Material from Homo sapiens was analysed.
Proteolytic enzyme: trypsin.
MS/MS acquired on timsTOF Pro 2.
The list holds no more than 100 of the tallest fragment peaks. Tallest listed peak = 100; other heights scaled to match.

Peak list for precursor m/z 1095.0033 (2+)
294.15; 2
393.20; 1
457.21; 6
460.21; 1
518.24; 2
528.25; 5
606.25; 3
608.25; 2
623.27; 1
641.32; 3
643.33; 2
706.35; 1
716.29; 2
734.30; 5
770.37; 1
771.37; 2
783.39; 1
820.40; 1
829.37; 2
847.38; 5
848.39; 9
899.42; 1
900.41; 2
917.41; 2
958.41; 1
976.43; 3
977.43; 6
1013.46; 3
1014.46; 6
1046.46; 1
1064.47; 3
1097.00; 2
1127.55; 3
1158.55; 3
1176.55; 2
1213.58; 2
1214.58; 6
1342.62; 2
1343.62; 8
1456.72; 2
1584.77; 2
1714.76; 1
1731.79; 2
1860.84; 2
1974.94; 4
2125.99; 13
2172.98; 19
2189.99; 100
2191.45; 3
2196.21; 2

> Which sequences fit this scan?
TDLEM[Oxidation]QIESLNEELAYM[Oxidation]K
Match confidence: 0.99

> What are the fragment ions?
- y2+, 294.15
- y3+, 457.21
- y4+, 528.25
- b5+, 606.25
- y5+, 641.32
- b6-H2O+, 716.29
- b6+, 734.30
- y6+, 770.37
- y13-H2O++, 783.39
- b7-H2O+, 829.37
- b7+, 847.38
- y7+, 899.42
- b8-H2O+, 958.41
- b8+, 976.43
- y8+, 1013.46
- b10-H2O+, 1158.55
- b10+, 1176.55
- y10+, 1213.58
- y11+, 1342.62
- b15-H2O+, 1714.76

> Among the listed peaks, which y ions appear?
y2, y3, y4, y5, y6, y7, y8, y10 and y11.